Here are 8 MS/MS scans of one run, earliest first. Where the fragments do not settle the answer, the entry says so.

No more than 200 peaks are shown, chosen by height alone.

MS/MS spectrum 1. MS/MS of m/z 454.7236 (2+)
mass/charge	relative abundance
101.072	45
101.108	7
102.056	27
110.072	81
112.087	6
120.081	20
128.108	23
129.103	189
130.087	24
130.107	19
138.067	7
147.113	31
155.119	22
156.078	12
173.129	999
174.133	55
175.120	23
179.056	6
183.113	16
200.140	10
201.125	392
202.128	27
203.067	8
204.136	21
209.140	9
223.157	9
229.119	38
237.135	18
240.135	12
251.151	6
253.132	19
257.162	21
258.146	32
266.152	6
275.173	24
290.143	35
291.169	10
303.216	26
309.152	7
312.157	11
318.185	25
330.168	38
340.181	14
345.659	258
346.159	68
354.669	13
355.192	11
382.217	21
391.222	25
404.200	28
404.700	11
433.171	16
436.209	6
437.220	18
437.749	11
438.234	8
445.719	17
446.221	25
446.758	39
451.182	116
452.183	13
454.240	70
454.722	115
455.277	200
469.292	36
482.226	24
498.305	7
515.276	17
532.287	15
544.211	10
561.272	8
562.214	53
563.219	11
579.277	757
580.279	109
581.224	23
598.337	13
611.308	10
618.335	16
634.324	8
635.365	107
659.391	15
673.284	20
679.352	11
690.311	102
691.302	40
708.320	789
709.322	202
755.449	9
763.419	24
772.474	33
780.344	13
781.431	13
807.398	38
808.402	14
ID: unassigned
Precursor neutral mass: 907.433 Da

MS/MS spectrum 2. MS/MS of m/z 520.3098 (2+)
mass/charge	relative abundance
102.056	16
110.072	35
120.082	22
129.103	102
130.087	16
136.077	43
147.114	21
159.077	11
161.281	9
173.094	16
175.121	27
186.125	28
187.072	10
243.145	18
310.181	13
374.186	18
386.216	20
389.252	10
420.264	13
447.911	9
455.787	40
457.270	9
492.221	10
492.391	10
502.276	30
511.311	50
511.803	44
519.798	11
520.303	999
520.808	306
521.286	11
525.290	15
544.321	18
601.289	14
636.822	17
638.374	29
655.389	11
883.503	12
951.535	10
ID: unidentified
Precursor neutral mass: 1038.605 Da

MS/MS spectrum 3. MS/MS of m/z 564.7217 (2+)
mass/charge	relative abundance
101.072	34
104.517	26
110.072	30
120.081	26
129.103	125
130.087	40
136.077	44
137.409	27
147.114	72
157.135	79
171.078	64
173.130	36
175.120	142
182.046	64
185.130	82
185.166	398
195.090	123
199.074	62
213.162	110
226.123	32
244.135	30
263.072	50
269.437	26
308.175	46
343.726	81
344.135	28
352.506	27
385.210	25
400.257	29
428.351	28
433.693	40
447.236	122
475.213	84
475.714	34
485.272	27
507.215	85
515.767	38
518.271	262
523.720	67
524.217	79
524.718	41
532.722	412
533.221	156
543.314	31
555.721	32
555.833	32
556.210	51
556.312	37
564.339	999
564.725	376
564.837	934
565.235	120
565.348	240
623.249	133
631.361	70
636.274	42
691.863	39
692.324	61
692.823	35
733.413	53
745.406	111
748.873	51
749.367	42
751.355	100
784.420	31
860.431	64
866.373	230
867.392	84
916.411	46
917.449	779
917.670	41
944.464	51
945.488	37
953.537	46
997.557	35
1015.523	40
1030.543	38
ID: no peptide assigned
Precursor neutral mass: 1127.429 Da

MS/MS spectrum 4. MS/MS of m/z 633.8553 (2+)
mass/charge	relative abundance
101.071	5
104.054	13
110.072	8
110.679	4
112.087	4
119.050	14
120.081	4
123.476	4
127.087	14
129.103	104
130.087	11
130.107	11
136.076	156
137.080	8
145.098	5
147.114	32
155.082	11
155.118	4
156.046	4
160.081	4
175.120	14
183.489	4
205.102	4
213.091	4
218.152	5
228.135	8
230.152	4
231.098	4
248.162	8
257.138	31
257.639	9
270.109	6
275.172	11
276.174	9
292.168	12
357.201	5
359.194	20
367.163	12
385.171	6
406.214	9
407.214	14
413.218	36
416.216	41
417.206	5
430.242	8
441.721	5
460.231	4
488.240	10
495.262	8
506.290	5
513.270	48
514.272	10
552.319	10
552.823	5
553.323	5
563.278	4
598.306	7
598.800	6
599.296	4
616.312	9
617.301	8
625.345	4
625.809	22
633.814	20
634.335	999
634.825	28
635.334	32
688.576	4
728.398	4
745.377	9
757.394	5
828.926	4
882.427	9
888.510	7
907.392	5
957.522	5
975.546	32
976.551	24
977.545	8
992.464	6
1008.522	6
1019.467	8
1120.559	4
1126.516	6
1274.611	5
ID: no confident match
Precursor neutral mass: 1265.696 Da

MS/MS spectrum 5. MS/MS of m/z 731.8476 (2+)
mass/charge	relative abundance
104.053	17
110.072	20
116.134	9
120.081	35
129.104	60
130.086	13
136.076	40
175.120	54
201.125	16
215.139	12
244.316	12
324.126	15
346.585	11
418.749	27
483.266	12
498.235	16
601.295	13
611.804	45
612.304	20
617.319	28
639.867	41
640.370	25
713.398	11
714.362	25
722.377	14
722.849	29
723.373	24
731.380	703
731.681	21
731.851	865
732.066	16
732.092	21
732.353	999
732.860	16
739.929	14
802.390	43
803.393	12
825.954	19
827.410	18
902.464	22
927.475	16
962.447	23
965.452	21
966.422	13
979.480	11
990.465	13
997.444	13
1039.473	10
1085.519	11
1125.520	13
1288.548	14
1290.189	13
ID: not identified
Precursor neutral mass: 1461.681 Da

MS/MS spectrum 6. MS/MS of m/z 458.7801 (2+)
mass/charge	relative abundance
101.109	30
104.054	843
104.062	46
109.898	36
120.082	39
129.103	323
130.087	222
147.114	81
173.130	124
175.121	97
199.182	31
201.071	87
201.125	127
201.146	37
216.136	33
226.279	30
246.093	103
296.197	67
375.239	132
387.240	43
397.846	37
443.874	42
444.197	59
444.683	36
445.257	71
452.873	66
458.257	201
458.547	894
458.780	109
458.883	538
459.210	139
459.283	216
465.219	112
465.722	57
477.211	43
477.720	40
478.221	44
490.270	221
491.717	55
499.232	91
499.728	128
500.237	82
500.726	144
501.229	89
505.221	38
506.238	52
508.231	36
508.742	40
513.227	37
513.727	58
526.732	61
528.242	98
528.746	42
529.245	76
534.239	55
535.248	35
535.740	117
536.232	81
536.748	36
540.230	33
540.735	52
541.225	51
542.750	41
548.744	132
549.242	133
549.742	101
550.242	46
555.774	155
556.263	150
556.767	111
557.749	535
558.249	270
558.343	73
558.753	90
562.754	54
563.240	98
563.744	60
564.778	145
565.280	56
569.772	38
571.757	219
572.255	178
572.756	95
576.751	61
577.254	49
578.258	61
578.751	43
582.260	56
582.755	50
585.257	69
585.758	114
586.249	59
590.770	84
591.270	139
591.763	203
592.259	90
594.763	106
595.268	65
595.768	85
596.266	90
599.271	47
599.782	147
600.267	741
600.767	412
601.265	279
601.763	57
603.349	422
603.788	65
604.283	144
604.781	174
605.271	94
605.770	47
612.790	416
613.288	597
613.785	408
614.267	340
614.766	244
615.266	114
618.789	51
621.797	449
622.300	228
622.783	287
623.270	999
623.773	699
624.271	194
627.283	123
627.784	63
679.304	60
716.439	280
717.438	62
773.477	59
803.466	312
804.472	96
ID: LSLLDISR
Certainty: uncertain, 60%
Could also be: LSIIDLSR - outside chance, 30%
Leucine and isoleucine cannot be told apart here.
Precursor neutral mass: 915.546 Da
Ion assignments for the first candidate: y1 +R = 175.12, y3 +IS = 375.24, y4 +D = 490.27, y5 +L = 603.35, y6 +L = 716.44, y7 +S = 803.47, b2 +LS = 201.13, b3-H2O = 296.20, a2 = 173.13, prec++ = 458.78, y6 13C = 717.44, y7 13C = 804.47

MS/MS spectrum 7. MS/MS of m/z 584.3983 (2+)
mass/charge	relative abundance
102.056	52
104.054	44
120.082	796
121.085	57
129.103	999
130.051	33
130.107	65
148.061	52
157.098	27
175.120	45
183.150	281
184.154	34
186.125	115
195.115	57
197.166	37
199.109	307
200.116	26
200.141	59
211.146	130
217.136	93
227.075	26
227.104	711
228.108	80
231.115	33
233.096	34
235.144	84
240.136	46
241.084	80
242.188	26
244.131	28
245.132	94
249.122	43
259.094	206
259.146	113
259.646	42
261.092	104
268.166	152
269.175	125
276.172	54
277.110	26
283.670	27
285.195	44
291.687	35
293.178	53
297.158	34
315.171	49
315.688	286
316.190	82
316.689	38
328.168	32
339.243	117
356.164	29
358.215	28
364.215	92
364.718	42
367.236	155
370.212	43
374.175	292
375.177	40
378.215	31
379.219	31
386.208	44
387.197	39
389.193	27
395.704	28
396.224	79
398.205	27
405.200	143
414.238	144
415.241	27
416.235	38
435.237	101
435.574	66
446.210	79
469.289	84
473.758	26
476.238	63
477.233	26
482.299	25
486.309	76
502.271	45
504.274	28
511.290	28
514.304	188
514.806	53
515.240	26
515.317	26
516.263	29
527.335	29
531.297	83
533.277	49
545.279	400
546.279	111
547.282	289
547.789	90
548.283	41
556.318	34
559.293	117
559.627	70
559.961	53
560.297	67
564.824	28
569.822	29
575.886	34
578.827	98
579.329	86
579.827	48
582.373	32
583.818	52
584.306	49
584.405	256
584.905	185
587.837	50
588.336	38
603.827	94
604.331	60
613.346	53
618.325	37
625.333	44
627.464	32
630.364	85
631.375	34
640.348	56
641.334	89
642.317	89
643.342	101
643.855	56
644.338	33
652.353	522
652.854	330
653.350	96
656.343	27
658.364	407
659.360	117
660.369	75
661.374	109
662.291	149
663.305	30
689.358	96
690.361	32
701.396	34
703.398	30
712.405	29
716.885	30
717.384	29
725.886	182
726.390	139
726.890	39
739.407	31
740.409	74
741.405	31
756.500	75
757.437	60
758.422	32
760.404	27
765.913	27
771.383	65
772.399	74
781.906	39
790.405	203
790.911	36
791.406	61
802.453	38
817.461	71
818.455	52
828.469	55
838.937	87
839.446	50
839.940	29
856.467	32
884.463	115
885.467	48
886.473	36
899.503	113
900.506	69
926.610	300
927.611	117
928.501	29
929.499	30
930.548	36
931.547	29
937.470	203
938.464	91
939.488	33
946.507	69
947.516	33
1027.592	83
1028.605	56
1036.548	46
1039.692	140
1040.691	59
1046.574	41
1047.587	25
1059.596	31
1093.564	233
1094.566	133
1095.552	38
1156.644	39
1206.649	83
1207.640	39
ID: KLGIELLLIR
Certainty: uncertain, 60%
Could also be: anything else - uncertain, 40%
Precursor neutral mass: 1166.782 Da
Ion assignments: y1 +R = 175.12, y5 = 627.46, y6 +E = 756.50, y8 +GI = 926.61, y9 +L = 1039.69, b2 +KL = 242.19, prec-NH3++ = 575.89, imm E = 102.06, y8 13C = 927.61, y9 13C = 1040.69

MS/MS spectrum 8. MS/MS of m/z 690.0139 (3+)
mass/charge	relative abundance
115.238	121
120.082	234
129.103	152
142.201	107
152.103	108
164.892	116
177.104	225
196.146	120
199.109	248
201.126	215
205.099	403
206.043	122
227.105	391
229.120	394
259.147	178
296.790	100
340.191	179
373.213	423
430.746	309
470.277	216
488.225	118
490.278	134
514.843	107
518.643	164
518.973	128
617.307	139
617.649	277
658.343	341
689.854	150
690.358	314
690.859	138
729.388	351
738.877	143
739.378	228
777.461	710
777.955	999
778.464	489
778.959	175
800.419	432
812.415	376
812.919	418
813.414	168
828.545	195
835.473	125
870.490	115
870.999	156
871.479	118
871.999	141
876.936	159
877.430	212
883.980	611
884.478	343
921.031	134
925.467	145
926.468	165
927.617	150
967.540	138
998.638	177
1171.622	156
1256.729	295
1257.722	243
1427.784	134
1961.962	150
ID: FAPEFWMLADVRDFAPR
Certainty: probable, 90%
Could also be: n/a
PTMs: none
Molecular formula: C98H138N24O24S
Share of listed intensity explained: 16%
Precursor neutral mass: 2067.020 Da
Ion assignments: y4 = 490.28, y7++ +VRD = 430.75, y12++ = 738.88, y13++ +F = 812.42, y14++ +E = 876.94, y15++ +P = 925.47, y15+++ = 617.31, imm F = 120.08, y12++ 13C = 739.38, y13++ 13C = 812.92, y13++ 13C2 = 813.41
Apparently also in the isolation window: GFVPELVKDWVAAGLDPEK, 3+, precursor 690.71. Ions: b2 = 205.10, y3 = 373.21, y6 = 658.34, y7 = 729.39, y8 = 800.42, b10 = 1171.62

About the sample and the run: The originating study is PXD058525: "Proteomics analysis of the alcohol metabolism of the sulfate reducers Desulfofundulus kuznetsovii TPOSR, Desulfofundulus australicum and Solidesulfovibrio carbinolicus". Sample details: material: cells; genotype: wild type; treatment: electron donor: ethanol; dose: 20 mM; medium: sulfate basal medium with cobalt and vitamin B12; time: mid-exponential phase. Digestion of the proteins employed trypsin. Fragment spectra were generated by HCD and measured on Orbitrap Exploris 480.